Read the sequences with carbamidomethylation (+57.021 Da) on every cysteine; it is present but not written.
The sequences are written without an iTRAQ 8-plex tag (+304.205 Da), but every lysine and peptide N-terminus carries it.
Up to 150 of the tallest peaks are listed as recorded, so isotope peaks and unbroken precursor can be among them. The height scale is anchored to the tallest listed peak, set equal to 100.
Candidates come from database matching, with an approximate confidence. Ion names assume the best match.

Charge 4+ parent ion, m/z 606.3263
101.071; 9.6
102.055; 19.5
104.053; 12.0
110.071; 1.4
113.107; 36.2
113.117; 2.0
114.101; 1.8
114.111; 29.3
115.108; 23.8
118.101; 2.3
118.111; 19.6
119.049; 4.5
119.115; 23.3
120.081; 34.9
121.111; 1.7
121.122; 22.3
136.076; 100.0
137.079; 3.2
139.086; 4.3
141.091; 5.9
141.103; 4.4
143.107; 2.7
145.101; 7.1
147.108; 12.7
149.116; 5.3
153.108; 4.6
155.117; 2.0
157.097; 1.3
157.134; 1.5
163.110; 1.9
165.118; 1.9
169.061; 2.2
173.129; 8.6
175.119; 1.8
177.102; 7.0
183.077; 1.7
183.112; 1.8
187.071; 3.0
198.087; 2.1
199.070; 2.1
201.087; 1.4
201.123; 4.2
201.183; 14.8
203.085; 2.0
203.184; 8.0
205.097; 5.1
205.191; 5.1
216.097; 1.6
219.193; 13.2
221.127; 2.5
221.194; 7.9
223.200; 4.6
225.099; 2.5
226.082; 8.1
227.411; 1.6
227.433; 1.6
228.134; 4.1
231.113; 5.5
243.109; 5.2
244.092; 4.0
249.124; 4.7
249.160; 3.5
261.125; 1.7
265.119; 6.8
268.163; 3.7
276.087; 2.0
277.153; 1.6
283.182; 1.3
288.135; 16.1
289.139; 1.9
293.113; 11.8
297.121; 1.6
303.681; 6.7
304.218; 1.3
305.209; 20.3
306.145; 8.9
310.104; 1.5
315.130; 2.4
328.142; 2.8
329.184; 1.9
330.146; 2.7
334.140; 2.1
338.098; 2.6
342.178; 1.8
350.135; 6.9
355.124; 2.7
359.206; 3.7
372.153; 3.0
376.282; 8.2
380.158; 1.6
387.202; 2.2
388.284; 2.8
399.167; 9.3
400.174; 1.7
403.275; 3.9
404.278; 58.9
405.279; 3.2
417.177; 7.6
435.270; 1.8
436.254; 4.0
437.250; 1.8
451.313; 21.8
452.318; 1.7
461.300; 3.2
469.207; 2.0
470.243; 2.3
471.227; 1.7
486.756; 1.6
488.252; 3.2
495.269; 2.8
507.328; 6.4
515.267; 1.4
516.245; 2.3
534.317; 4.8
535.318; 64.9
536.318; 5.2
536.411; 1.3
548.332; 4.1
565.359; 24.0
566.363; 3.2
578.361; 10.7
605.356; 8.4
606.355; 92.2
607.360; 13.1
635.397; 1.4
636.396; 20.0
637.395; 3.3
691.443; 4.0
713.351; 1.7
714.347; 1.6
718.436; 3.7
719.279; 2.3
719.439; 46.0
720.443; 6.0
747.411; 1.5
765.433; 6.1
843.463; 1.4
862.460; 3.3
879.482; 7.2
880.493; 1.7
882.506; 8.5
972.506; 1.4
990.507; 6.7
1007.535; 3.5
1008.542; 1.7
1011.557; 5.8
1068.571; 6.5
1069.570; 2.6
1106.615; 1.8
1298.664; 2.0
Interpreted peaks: y1 451.313; y2 565.359; y2²⁺ 283.182; y3 636.396; y4 765.433; y5 879.482; y6 1007.535; y7 1106.615; b1 404.278; b2 535.318; b4 719.439; b5 882.506; b6 1011.557; b7 1068.571; y2-NH3 548.332; y5-NH3 862.460; y6-NH3 990.507; y6-H2O²⁺ 495.269; b9-H2O 1298.664; a1 376.282; a2 507.328; a3 578.361; a4 691.443; EG-H2O internal 169.061; TV-CO internal 173.129; GF-CO internal 177.102; EA-H2O internal 183.077; TV-H2O internal 183.112; EG internal 187.071; EA internal 201.087; TV internal 201.123; MA internal 203.085; GF internal 205.097; NE-CO internal 216.097; FT-CO internal 221.127; NE-H2O internal 226.082; VQ internal 228.134; FT-H2O internal 231.113; QN internal 243.109; NE internal 244.092; FT internal 249.124; IY-CO internal 249.160; YE-CO internal 265.119; IY internal 277.153; GFT-H2O internal 288.135; YE internal 293.113; NEA-H2O internal 297.121; GFT internal 306.145; NEA internal 315.130; EGF internal 334.140; VQN internal 342.178; YEG internal 350.135; QNE internal 372.153; immonium Q 101.071; immonium E 102.055; immonium M 104.053; immonium Y 136.076; tag ion 305.209; reporter 113.107; reporter 113.117; reporter 114.111; reporter 115.108; reporter 118.111; reporter 119.115; reporter 121.111; reporter 121.122; immonium Y isotope 137.079; GFT-H2O internal isotope 289.139; b1 isotope 405.279; y1 isotope 452.318; b2 isotope 536.318; y2 isotope 566.363; y3 isotope 637.395; b4 isotope 720.443; y6 isotope 1008.542; b7 isotope 1069.570
Candidate peptides:
#1 VMAIYEGFTVQNEANK (99%)
Mods: only the fixed ones; Monoisotopic mass: 2421.2824 Da; Explained intensity: 68%; Backbone bonds with an ion: 13 of 15; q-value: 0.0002; Protein: Fibrinogen beta chain (FGB, A0A452ENA3); Location: 355-370; Organism: Capra hircus; Neutral mass: 2421.276 Da

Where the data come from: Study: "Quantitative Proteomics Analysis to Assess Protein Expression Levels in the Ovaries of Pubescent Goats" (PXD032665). The sample derives from Capra hircus. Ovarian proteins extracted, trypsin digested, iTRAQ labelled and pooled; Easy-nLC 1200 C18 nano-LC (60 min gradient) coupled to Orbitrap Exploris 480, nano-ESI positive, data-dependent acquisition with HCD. The sample: strain: Anhui white goat; material: ovary; itraq mix: prepubertal and pubertal ovaries. The peptides come from proteins digested with trypsin.